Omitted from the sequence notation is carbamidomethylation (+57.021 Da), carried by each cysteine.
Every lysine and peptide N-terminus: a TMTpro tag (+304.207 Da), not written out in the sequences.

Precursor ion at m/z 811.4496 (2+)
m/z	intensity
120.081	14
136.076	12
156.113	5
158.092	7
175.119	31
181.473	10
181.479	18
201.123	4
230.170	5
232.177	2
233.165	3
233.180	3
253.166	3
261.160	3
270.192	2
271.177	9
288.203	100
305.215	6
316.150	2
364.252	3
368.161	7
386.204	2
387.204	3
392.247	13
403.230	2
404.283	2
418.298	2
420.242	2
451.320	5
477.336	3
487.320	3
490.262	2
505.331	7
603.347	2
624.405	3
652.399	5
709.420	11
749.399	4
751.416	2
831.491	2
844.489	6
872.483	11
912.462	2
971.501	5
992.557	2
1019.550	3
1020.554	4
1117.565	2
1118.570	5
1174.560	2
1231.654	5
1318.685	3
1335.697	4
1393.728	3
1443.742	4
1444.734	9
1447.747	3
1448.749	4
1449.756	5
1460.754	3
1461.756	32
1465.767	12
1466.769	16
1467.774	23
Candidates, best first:
1. SLFGYFLSDLR, 99%
Chemical formula: C71[13C]7H117N15[15N]2O20
Mass error: +0.6 ppm
Matched intensity: 56%
Backbone bonds with an ion: 10 of 10
Protein: Fructose-2,6-bisphosphatase TIGAR (Tigar, Q8BZA9)
Protein's organism: Mus musculus
Neutral mass: 1620.885 Da
Fragment annotation:
y1 175.12
y2 288.20
y3 403.23
y4 490.26
y5 603.35
y9 1117.57
b1 392.25
b2 505.33
b3 652.40
b4 709.42
b5 872.48
b6 1019.55
y1-NH3 158.09
y2-H2O 270.19
y2-NH3 271.18
y3-NH3 386.20
b2-H2O 487.32
a1 364.25
a2 477.34
a3 624.41
a5 844.49
int. LS 201.12
int. LF-CO 233.17
int. LF 261.16
int. LSD 316.15
int. FGY 368.16
F immonium 120.08
Y immonium 136.08
tag ion 305.22

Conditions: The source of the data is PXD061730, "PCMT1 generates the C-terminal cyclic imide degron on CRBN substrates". Organisms in this study: Homo sapiens and Mus musculus. Sample conditions: run type: fraction series; material: hippocampus; tmt channels: wild type and Crbn knockout mice (4 each); fraction: 14. Digestion was done with trypsin. Mass spectrometer Orbitrap Eclipse, fragmentation HCD.